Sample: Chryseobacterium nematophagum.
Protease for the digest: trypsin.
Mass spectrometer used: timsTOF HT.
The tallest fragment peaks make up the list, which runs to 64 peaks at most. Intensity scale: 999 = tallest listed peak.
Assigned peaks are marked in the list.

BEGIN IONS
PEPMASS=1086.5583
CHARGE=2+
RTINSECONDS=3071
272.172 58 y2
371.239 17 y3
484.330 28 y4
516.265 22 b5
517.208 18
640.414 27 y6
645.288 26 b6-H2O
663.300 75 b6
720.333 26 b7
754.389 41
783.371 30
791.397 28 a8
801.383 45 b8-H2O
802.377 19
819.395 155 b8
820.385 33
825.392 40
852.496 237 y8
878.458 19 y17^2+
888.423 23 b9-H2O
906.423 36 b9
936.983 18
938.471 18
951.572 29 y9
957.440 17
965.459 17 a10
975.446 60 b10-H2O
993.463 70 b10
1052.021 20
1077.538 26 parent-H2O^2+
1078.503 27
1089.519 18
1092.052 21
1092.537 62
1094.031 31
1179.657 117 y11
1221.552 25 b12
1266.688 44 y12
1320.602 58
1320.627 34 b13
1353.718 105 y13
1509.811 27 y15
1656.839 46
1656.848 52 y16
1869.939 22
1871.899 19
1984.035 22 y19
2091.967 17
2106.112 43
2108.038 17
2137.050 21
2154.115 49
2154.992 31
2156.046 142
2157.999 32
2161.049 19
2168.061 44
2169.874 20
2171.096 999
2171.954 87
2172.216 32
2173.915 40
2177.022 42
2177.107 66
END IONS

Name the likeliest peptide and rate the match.
STLDVM(+15.99)GVSSPMVPDGVLVPR
How sure: 99%

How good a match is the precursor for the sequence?
The error is +2.5 ppm, given a calculated m/z of 1086.5556.

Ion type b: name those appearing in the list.
b5, b6, b7, b8, b9, b10, b12 and b13.